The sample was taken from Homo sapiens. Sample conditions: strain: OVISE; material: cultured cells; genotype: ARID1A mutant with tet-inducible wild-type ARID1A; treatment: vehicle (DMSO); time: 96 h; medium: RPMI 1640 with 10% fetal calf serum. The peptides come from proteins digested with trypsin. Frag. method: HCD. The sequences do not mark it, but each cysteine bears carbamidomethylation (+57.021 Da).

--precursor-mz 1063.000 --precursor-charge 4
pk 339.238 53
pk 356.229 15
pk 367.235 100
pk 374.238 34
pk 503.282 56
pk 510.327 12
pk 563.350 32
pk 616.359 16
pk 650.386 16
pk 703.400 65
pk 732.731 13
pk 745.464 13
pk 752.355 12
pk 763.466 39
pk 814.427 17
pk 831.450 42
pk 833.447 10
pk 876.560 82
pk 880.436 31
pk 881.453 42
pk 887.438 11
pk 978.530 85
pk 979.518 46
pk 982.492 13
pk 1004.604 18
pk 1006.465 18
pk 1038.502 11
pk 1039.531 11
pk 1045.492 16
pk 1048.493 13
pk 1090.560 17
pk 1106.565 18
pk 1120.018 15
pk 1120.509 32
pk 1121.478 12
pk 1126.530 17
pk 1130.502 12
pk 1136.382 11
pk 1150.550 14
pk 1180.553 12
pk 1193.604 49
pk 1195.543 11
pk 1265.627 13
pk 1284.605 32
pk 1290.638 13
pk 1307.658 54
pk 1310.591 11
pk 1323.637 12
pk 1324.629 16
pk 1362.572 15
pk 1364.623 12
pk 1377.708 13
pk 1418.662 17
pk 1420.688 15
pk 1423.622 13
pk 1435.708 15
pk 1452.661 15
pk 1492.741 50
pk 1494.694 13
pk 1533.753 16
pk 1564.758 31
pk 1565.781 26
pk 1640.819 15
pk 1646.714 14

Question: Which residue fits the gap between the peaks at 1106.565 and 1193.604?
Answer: Difference 87.039, in line with serine (S) (residue mass 87.032).

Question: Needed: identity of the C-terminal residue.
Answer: K = lysine.

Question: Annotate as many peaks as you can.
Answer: 374.238 (y3 +QVK); 503.282 (y4 +E); 616.359 (y5 +L); 703.400 (y6 +S); 831.450 (y7 +Q); 978.530 (y8 +F); 1106.565 (y9 +Q); 1193.604 (y10 +S); 1307.658 (y11 +N); 1435.708 (y12 +Q); 1564.758 (y13 +E); 367.235 (b4); 563.350 (b6 +PV); 650.386 (b7 +S); 763.466 (b8 +I); 876.560 (b9 +I); 1004.604 (b11 +GA); 1377.708 (b14 +EDE); 1492.741 (b15 +D); 356.229 (y3-H2O); 814.427 (y7-NH3); 1290.638 (y11-NH3); 1418.662 (y12-NH3); 745.464 (b8-H2O); 339.238 (a4); 510.327 (internal PVSII)

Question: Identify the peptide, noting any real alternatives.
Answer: PGLVPVSIIGAEDEDFENELETNSEEQNSQFQSLEQVK
Confidence in the match: 99%

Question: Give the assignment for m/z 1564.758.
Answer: At m/z 1564.758 the ion is y13, which denotes the last 13 residues (EQNSQFQSLEQVK), charge 1+.

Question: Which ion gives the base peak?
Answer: Identity of m/z 367.235: b4 - the first 4 residues (PGLV), charge 1+.

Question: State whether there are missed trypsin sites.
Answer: None were missed.